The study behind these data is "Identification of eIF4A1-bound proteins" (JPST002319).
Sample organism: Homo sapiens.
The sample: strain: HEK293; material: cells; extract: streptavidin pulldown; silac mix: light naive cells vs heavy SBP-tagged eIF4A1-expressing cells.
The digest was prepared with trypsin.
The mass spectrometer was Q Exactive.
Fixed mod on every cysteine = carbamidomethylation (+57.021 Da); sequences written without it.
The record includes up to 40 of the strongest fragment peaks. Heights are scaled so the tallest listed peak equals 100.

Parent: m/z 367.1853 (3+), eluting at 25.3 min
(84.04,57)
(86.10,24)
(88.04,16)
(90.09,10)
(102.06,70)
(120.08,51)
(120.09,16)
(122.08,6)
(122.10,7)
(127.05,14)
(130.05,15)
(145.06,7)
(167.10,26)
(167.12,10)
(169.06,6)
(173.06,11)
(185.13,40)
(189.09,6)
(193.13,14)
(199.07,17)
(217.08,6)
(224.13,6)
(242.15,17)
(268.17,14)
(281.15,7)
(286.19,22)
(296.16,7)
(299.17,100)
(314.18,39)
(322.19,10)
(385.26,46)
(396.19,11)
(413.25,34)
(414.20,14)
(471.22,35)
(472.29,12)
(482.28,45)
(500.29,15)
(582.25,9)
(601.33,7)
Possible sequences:
#1 R(+10.01)FVSEGDGGR(+10.01), probability 99%
PTMs: a heavy SILAC label on R1 and a heavy SILAC label on R10 | Elemental formula: C32[13C]12H70N8[15N]8O16 | Error: +1.8 ppm | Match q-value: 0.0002 | From protein: Programmed cell death protein 4 (PDCD4, Q53EL6) | Position in protein: 454-463 | Protein's organism: Homo sapiens | Precursor neutral mass: 1098.534 Da
Peaks accounted for: y1 185.13; y2 242.15; y3 299.17; y4 414.20; y5 471.22; b2 314.18; b3 413.25; b4 500.29; y1-H2O 167.12; y4-H2O 396.19; y6-H2O 582.25; b4-H2O 482.28; a2 286.19; a3 385.26; a4 472.29; internal-GD-CO 145.06; internal-GD 173.06; internal-SE-CO 189.09; internal-SE-H2O 199.07; internal-SE 217.08; imm E-H2O 84.04; imm D 88.04; imm E 102.06; imm F 120.08